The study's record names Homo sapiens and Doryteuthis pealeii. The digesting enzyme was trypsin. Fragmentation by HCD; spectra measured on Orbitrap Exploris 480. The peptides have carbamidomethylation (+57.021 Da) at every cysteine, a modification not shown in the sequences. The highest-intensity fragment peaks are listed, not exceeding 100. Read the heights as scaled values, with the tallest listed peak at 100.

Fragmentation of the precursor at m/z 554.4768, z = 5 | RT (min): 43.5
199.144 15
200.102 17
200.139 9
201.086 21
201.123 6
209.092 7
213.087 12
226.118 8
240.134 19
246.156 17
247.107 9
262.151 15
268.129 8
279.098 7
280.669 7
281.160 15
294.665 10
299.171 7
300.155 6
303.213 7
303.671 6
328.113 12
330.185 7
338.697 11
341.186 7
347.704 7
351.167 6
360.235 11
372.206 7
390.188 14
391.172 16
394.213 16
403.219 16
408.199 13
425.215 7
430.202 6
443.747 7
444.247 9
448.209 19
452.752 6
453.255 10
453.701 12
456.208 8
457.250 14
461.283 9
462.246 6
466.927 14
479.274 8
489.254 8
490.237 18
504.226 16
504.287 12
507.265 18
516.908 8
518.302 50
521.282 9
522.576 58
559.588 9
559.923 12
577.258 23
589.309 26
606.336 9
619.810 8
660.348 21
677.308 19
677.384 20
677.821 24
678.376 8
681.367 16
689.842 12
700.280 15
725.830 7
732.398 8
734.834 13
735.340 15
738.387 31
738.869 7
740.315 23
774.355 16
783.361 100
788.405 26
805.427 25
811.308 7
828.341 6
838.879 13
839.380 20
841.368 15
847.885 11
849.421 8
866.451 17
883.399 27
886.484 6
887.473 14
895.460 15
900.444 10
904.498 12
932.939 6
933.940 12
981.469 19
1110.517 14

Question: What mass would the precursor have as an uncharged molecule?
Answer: Multiplying (m/z − 1.00728) by 5 gives a neutral mass of 2767.348 Da.

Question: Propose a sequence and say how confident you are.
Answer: QAAHVVAQVVAEPDDKEDQGYGTGKR (99%)

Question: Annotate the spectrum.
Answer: 199.144 (internal VV); 200.102 (b2); 201.086 (internal AE); 213.087 (internal PD); 294.665 (b6-H2O^2+); 299.171 (internal VAQ); 300.155 (internal VAE); 303.213 (y2); 303.671 (b6^2+); 328.113 (internal PDD); 330.185 (b7-H2O^2+); 341.186 (y6^2+); 360.235 (y3); 390.188 (b4-H2O); 391.172 (b4-NH3); 394.213 (b8-H2O^2+); 403.219 (b8^2+); 408.199 (b4); 425.215 (y8-NH3^2+); 443.747 (b9-H2O^2+); 452.752 (b9^2+); 456.208 (internal PDDK); 461.283 (y4); 479.274 (a5); 489.254 (b5-H2O); 490.237 (b5-NH3); 507.265 (b5); 518.302 (y5); 522.576 (y14^3+); 589.309 (b6-NH3); 606.336 (b6); 619.810 (y11^2+); 660.348 (b7-NH3); 681.367 (y6); 700.280 (internal PDDKED); 725.830 (y13-H2O^2+); 734.834 (y13^2+); 735.340 (y13^2+ 13C); 738.387 (y7); 774.355 (y14-H2O^2+); 783.361 (y14^2+); 788.405 (b8-NH3); 805.427 (b8); 838.879 (y15-H2O^2+); 839.380 (y15-H2O^2+ 13C); 847.885 (y15^2+); 849.421 (y8-NH3); 866.451 (y8); 883.399 (y16^2+); 886.484 (b9-H2O); 887.473 (b9-NH3); 904.498 (b9); 932.939 (y17^2+); 981.469 (y9); 1110.517 (y10)

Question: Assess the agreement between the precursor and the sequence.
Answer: That is an error of -1.8 ppm, since the calculated m/z is 554.4778.

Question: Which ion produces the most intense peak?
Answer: The peak at m/z 783.361 comes from y14^2+, that is, the last 14 residues (PDDKEDQGYGTGKR), charge 2+.

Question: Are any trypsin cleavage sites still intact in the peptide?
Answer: Missed sites: 2, after K16 and K25.